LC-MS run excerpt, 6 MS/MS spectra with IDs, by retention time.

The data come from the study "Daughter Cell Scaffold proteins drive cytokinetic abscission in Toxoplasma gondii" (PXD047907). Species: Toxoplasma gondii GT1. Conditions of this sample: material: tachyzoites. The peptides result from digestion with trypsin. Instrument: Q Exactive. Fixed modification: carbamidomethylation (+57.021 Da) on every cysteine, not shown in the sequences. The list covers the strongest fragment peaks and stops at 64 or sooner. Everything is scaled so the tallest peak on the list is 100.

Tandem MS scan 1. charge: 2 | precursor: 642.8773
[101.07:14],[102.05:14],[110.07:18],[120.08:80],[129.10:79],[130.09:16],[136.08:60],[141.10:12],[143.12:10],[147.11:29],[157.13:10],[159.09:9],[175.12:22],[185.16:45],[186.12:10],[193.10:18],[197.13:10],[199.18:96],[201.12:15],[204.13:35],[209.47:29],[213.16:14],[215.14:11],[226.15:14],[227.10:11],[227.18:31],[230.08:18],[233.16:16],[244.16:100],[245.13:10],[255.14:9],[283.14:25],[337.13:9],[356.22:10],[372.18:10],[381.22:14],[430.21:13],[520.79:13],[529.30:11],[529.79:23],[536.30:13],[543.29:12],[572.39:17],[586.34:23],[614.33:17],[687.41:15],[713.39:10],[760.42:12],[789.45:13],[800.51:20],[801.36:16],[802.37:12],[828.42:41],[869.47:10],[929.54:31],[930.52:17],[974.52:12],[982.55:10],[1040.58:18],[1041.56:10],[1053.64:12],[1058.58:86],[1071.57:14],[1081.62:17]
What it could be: {"LIEELDRLVGK": 0.99}
Bonds covered: 9 of 10 | Observed mass: 1283.740 Da
Annotated peaks: 147.11 -> y1, 204.13 -> y2, 572.39 -> y5, 687.41 -> y6, 929.54 -> y8, 1058.58 -> y9, 529.79 -> y9 2+, 586.34 -> y10 2+, 227.18 -> b2, 356.22 -> b3, 869.47 -> b7, 982.55 -> b8, 1081.62 -> b9, 129.10 -> y1-H2O, 130.09 -> y1-NH3, 186.12 -> y2-H2O, 1040.58 -> y9-H2O, 1041.56 -> y9-NH3, 520.79 -> y9-H2O 2+, 199.18 -> a2, 372.18 -> IEE internal, 102.05 -> imm. E

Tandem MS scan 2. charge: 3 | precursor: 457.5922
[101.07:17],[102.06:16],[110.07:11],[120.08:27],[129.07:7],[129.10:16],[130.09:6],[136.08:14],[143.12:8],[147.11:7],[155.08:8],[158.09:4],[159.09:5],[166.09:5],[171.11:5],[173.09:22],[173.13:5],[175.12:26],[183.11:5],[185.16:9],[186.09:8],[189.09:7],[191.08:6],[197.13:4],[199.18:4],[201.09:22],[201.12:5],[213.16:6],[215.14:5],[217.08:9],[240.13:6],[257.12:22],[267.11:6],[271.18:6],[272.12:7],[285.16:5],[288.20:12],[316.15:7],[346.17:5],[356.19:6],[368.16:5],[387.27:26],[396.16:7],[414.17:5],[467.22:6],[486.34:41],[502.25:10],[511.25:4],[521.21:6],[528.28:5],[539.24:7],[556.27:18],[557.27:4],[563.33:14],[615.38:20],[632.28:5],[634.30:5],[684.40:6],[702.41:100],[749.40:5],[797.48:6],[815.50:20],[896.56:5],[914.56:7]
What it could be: {"AEAGQVLSEVVLR": 0.99}
Bonds covered: 10 of 12 | Observed mass: 1369.755 Da
Annotated peaks: 175.12 -> y1, 288.20 -> y2, 387.27 -> y3, 486.34 -> y4, 615.38 -> y5, 702.41 -> y6, 815.50 -> y7, 914.56 -> y8, 201.09 -> b2, 272.12 -> b3, 556.27 -> b6, 158.09 -> y1-NH3, 271.18 -> y2-NH3, 684.40 -> y6-H2O, 797.48 -> y7-H2O, 896.56 -> y8-H2O, 539.24 -> b6-NH3, 173.09 -> a2, 528.28 -> a6, 129.07 -> AG internal, 173.13 -> LS-CO internal, 183.11 -> LS-H2O internal, 185.16 -> VL-CO internal, 186.09 -> GQ internal, 189.09 -> SE-CO internal, 201.12 -> LS internal, 213.16 -> VL internal, 217.08 -> SE internal, 257.12 -> AGQ internal, 285.16 -> GQV internal, 316.15 -> SEV internal, 356.19 -> AGQV internal, 101.07 -> imm. Q, 102.06 -> imm. E

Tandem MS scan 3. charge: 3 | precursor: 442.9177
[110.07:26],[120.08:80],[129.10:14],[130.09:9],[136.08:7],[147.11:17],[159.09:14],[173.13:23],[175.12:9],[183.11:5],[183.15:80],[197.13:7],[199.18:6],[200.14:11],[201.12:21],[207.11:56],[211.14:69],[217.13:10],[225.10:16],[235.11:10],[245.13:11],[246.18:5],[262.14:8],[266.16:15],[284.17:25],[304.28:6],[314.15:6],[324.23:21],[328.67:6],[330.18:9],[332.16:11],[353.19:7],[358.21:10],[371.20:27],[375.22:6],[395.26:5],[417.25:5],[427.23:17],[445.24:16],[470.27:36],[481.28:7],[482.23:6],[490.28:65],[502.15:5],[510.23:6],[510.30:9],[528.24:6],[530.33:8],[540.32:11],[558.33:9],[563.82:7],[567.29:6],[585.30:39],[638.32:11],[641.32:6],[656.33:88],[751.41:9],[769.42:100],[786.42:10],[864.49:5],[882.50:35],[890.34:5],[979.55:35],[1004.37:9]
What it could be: {"ISFPLLADVSHK": 0.99}
Bonds covered: 10 of 11 | Observed mass: 1325.731 Da
Annotated peaks: 147.11 -> y1, 284.17 -> y2, 371.20 -> y3, 470.27 -> y4, 585.30 -> y5, 656.33 -> y6, 328.67 -> y6 2+, 769.42 -> y7, 882.50 -> y8, 979.55 -> y9, 490.28 -> y9 2+, 563.82 -> y10 2+, 201.12 -> b2, 445.24 -> b4, 558.33 -> b5, 129.10 -> y1-H2O, 130.09 -> y1-NH3, 266.16 -> y2-H2O, 353.19 -> y3-H2O, 567.29 -> y5-H2O, 638.32 -> y6-H2O, 751.41 -> y7-H2O, 864.49 -> y8-H2O, 481.28 -> y9-H2O 2+, 183.11 -> b2-H2O, 330.18 -> b3-H2O, 427.23 -> b4-H2O, 540.32 -> b5-H2O, 173.13 -> a2, 417.25 -> a4, 530.33 -> a5, 183.15 -> PL-CO internal, 207.11 -> SF-CO internal, 211.14 -> PL internal, 217.13 -> FP-CO internal, 225.10 -> SH internal, 235.11 -> SF internal, 245.13 -> FP internal, 314.15 -> SFP-H2O internal, 324.23 -> PLL internal, 332.16 -> SFP internal, 358.21 -> FPL internal, 395.26 -> PLLA internal, 110.07 -> imm. H, 120.08 -> imm. F

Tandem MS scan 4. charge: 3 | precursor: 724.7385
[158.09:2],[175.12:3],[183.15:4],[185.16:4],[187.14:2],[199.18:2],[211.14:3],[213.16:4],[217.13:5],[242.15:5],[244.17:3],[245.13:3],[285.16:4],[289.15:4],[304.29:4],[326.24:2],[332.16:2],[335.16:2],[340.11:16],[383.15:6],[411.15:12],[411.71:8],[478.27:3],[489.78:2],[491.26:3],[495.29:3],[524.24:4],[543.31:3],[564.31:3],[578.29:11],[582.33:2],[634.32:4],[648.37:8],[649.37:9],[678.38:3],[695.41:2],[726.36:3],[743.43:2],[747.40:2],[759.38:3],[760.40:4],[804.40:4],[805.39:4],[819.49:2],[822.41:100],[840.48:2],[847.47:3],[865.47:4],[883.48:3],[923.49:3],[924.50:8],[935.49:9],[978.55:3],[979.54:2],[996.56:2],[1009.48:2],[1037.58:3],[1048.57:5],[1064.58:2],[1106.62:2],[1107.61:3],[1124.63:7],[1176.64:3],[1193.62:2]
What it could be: {"LGNPLSLSTLQLLPFSTSGAR": 0.99}
Bonds covered: 12 of 20 | Observed mass: 2171.194 Da
Annotated peaks: 175.12 -> y1, 491.26 -> y5, 578.29 -> y6, 822.41 -> y8, 411.71 -> y8 2+, 935.49 -> y9, 1048.57 -> y10, 1176.64 -> y11, 285.16 -> b3, 495.29 -> b5, 582.33 -> b6, 695.41 -> b7, 883.48 -> b9, 996.56 -> b10, 1124.63 -> b11, 158.09 -> y1-NH3, 804.40 -> y8-H2O, 805.39 -> y8-NH3, 478.27 -> b5-NH3, 564.31 -> b6-H2O, 678.38 -> b7-NH3, 865.47 -> b9-H2O, 978.55 -> b10-H2O, 979.54 -> b10-NH3, 1106.62 -> b11-H2O, 1107.61 -> b11-NH3, 183.15 -> PL-CO internal, 211.14 -> PL internal, 217.13 -> PF-CO internal, 242.15 -> LQ internal, 245.13 -> PF internal, 332.16 -> PFS internal

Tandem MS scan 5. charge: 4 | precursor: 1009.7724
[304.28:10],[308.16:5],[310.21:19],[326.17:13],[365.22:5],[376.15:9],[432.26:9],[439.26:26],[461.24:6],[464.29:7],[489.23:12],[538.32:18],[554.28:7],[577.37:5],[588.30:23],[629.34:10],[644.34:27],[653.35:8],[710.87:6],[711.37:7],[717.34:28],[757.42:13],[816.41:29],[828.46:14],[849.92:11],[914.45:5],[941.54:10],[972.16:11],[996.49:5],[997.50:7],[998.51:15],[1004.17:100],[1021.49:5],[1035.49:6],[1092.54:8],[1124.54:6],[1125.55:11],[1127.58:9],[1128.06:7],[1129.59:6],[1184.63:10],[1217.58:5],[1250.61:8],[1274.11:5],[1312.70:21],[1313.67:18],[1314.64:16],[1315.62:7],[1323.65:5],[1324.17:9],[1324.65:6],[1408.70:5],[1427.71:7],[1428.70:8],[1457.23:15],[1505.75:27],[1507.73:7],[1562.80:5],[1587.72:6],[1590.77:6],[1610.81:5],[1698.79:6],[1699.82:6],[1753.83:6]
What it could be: {"YDPLVEVPLPPGIVIWTQHQYYDGAGWLALPDREK": 0.99}
Bonds covered: 22 of 34 | Observed mass: 4035.060 Da
Annotated peaks: 432.26 -> y3, 644.34 -> y5, 757.42 -> y6, 828.46 -> y7, 941.54 -> y8, 1184.63 -> y10, 1312.70 -> y12, 1427.71 -> y13, 1590.77 -> y14, 1753.83 -> y15, 1124.54 -> y19 2+, 1217.58 -> y20 2+, 1274.11 -> y21 2+, 1323.65 -> y22 2+, 1408.70 -> y24 2+, 1457.23 -> y25 2+, 1505.75 -> y26 2+, 1004.17 -> y26 3+, 1610.81 -> y28 2+, 376.15 -> b3, 489.23 -> b4, 588.30 -> b5, 717.34 -> b6, 816.41 -> b7, 1314.64 -> y22-H2O 2+, 461.24 -> a4, 310.21 -> PLV internal, 326.17 -> DPL internal, 365.22 -> LPPG internal, 439.26 -> PLVE internal, 464.29 -> PPGIV internal, 538.32 -> PLVEV internal, 577.37 -> PPGIVI internal

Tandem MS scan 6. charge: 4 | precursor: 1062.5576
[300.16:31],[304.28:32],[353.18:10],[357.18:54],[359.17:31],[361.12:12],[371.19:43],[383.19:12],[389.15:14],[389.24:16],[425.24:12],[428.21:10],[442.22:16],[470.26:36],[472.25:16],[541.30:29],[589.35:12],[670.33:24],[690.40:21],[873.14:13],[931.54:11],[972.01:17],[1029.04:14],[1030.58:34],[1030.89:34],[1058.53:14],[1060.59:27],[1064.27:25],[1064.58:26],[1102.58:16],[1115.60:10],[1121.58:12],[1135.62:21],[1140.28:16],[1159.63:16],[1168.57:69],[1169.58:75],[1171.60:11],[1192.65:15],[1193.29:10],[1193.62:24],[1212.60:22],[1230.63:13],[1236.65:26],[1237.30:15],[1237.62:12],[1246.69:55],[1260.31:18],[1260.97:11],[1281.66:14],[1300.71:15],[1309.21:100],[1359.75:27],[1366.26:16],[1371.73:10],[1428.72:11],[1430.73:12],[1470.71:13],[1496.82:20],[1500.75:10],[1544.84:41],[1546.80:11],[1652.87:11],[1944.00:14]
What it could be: {"AVADLAECLDTPNFIPHITLLGGGFQHLSVEQITSLIEK": 0.90}
Bonds covered: 17 of 38 | Observed mass: 4246.201 Da
Annotated peaks: 389.24 -> y3, 589.35 -> y5, 690.40 -> y6, 931.54 -> y8, 1060.59 -> y9, 1246.69 -> y11, 1359.75 -> y12, 1496.82 -> y13, 972.01 -> y18 2+, 1135.62 -> y21 2+, 1309.21 -> y24 2+, 873.14 -> y24 3+, 1544.84 -> y28 2+, 1652.87 -> y30 2+, 1193.29 -> y32 3+, 357.18 -> b4, 470.26 -> b5, 541.30 -> b6, 670.33 -> b7, 1300.71 -> y24-NH3 2+, 300.16 -> ADL internal, 353.18 -> EQI-H2O internal, 359.17 -> PNF internal, 361.12 -> AEC internal, 371.19 -> EQI internal, 389.15 -> CLD internal, 472.25 -> PNFI internal, 1193.62 -> y32 3+ M+1